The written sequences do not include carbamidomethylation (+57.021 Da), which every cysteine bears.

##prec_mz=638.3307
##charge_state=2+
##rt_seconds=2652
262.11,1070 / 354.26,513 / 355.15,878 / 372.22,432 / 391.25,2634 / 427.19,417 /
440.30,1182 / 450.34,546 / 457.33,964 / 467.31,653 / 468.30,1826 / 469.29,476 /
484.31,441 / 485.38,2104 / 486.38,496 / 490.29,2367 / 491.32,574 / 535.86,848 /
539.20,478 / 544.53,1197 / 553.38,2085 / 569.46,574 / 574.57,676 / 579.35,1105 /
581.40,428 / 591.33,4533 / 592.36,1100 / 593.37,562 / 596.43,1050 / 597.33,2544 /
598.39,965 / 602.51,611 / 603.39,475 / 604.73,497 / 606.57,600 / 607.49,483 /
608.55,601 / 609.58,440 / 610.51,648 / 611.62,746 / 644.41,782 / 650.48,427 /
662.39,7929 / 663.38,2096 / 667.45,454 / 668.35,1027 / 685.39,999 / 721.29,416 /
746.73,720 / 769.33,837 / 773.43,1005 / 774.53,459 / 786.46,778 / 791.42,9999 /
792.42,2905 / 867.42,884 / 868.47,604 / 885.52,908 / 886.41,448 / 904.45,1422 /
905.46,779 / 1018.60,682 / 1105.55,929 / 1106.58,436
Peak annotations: 262.11: y2+; 354.26: b4-H2O+; 355.15: b4-NH3+; 372.22: b4+; 391.25: y3+; 457.33: a5+; 467.31: b5-H2O+; 468.30: b5-NH3+; 469.29: b5-NH3+ iso1; 485.38: b5+; 486.38: b5+ iso1; 490.29: y4+; 491.32: y4+ iso1; 553.38: y10++; 591.33: y5+; 592.36: y5+ iso1; 596.43: b6-H2O+; 597.33: b6-NH3+; 598.39: b6-NH3+ iso1; 644.41: y6-H2O+; 662.39: y6+; 663.38: y6+ iso1; 667.45: b7-H2O+; 668.35: b7-NH3+; 685.39: b7+; 769.33: b8-NH3+; 773.43: y7-H2O+; 774.53: y7-H2O+ iso1; 786.46: b8+; 791.42: y7+; 792.42: y7+ iso1; 867.42: b9-H2O+; 885.52: b9+; 904.45: y8+; 905.46: y8+ iso1; 1018.60: y9+; 1105.55: y10+; 1106.58: y10+ iso1
Candidate: GISNLEATVESR
Chance of being right: 99%
Other possibilities: none close
Modifications: none
Formula: C52H90N16O21
Matched intensity: 79%
Bonds covered: 9 of 11
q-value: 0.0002
Protein match: Flagellar attachment zone protein 1 conserved domain-containing protein (TCDM_00046, V5BXV4)
Protein positions: 725-736
Organism: Trypanosoma cruzi
Precursor neutral mass: 1274.647 Da
Order not shown by the fragments: G1-I2, S11-R12

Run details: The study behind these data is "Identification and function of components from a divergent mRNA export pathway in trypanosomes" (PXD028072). The biological source of the sample is Trypanosoma cruzi Dm28c. Sample details: strain: Dm28c; genotype: wild type. Proteins were subjected to digestion with trypsin. The mass spectrometer was LTQ Orbitrap XL ETD. Expect fragment mass errors of up to 0.5 m/z.